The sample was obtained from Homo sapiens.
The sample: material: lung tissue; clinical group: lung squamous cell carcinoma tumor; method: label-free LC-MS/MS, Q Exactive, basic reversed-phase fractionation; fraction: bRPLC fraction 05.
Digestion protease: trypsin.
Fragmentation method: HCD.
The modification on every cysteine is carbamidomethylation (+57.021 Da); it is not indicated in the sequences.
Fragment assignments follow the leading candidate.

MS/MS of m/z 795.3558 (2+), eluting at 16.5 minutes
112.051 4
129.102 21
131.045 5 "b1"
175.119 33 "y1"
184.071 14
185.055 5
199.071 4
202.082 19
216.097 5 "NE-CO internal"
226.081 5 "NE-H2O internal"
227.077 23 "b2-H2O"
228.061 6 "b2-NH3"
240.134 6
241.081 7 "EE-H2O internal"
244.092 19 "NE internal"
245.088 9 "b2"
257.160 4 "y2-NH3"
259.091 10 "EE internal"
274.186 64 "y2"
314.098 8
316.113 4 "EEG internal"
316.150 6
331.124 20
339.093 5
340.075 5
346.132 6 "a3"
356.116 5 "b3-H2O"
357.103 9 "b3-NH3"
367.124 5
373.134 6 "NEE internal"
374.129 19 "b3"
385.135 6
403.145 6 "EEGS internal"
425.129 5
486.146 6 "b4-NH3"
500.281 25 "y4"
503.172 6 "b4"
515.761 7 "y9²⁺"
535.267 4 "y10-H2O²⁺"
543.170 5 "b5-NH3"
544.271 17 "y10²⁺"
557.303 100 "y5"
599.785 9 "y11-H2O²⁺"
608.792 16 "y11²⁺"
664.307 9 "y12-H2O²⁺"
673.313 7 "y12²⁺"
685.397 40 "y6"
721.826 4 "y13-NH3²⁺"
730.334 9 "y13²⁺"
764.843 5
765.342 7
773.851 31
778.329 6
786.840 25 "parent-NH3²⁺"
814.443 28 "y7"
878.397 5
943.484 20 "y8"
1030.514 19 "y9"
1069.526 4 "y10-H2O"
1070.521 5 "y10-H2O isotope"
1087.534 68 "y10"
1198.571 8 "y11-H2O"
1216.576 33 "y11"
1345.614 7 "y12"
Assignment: [+43.0058]-SNEEGSEEKGPEVR (99%)
Modifications: carbamylation on the N-terminus
Elemental formula: C62H100N20O29
Calculated monoisotopic mass: 1588.6965 Da
Error: +0.3 ppm
Share of listed intensity explained: 79%
Bonds covered: 12 of 13
Organism: Homo sapiens
Neutral mass: 1588.697 Da
Order taken from the database: P11-E12